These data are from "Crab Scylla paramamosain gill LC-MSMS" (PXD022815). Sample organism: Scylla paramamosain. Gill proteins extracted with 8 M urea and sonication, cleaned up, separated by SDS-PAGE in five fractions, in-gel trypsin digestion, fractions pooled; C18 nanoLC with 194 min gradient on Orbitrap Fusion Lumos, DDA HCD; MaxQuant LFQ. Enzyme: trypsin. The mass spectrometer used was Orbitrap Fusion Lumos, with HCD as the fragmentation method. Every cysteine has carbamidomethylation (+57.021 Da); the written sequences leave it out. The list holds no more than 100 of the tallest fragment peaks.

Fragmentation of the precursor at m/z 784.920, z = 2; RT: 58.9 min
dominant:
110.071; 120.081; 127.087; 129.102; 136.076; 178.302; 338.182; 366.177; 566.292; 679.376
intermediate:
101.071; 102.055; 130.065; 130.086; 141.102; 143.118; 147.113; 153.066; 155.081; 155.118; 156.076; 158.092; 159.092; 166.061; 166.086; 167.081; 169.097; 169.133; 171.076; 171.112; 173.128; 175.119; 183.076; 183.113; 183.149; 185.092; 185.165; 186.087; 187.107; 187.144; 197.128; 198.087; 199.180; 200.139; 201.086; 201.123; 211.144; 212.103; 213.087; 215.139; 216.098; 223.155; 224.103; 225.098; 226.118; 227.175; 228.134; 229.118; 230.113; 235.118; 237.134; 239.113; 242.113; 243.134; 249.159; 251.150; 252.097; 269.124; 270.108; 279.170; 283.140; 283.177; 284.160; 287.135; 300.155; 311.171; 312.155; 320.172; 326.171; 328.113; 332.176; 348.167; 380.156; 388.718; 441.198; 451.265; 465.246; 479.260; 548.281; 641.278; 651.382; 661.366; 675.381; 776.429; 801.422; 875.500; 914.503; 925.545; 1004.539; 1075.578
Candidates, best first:
1. TVHLDLPVEANTLF (99%)
Modifications: none
Molecular formula: C72H113N17O22
Calculated monoisotopic mass: 1567.8246 Da
Explained intensity: 45%
Cleavages seen: 11 of 13
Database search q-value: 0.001
From protein: Platelet-derived growth factor (PDGF) family profile domain-containing protein (O3P69_008851, A0AAW0TPL3)
Residues: 106-119
Protein's organism: Scylla paramamosain
Interpreted peaks: 102.055 = immonium E, 110.071 = immonium H, 120.081 = immonium F, 166.086 = y1, 173.128 = a2, 183.113 = b2-18, 201.123 = b2, 269.124 = int ANT-18, 279.170 = y2, 287.135 = int ANT, 300.155 = int VEA, 320.172 = b3-18, 326.171 = int DLP, 338.182 = b3, 366.177 = int HLD, 388.718 = b7^2+, 451.265 = b4, 465.246 = int VHLD, 479.260 = int HLDL, 548.281 = b5-18, 566.292 = b5, 651.382 = a6, 661.366 = b6-18, 679.376 = b6, 776.429 = b7, 875.500 = b8, 1004.539 = b9, 1075.578 = b10